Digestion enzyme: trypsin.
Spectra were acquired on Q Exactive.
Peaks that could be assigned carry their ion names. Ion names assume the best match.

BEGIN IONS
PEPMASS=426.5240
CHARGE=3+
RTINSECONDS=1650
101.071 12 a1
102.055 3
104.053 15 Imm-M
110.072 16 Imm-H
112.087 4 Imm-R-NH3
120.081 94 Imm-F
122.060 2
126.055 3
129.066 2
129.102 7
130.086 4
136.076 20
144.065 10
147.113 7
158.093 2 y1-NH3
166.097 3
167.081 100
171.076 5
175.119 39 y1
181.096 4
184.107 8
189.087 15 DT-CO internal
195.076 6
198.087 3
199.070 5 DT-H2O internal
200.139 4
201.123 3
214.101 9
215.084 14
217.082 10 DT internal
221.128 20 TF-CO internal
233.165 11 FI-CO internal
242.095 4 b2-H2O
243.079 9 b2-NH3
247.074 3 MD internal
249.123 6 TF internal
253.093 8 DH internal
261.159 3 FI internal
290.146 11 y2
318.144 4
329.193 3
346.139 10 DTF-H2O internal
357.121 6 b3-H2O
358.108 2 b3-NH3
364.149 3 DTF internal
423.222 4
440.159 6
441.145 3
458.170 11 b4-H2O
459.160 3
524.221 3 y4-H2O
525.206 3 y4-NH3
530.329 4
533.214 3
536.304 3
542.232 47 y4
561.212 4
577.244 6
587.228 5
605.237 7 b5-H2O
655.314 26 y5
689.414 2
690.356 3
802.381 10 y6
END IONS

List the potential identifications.
QMDTFIDHDR
Confidence in the match: confident

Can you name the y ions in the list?
y1, y2, y4, y5 and y6.

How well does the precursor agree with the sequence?
The calculated value is m/z 426.5242, and the resulting error is -0.4 ppm.

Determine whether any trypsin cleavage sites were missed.
Count: 0.